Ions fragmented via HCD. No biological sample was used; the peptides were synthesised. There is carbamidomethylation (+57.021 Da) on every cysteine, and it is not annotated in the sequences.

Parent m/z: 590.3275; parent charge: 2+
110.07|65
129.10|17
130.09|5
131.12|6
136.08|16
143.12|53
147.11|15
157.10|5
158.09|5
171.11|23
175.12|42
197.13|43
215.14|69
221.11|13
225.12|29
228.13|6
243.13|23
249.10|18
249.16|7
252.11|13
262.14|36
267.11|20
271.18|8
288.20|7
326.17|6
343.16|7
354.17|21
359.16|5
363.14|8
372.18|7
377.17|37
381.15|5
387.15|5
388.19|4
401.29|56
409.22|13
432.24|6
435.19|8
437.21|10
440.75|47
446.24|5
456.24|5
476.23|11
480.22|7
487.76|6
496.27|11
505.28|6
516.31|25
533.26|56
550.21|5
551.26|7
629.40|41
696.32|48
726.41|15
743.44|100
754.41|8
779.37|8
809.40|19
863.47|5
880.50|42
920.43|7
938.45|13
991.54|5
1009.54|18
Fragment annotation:
175.12	y1 +R
288.20	y2 +L
401.29	y3 +L
516.31	y4 +D
629.40	y5 +L
743.44	y6 +N
880.50	y7 +H
440.75	y7++
1009.54	y8 +E
505.28	y8++
171.11	b2 +GL
437.21	b4 +EH
551.26	b5 +N
779.37	b7 +LD
158.09	y1-NH3
271.18	y2-NH3
726.41	y6-NH3
863.47	y7-NH3
432.24	y7-NH3++
991.54	y8-H2O
496.27	y8-H2O++
143.12	a2
409.22	a4
215.14	int. LE-CO
225.12	int. LE-H2O
228.13	int. NL
243.13	int. LE
249.10	int. EH-H2O
252.11	int. HN
267.11	int. EH
343.16	int. NLD
363.14	int. EHN-H2O
381.15	int. EHN
456.24	int. NLDL
480.22	int. HNLD
110.07	Imm-H
Sequence: GLEHNLDLLR
Estimated probability: 0.99
Elemental formula: C51H86N16O16
Error: -0.3 ppm
Bond coverage: 8 of 9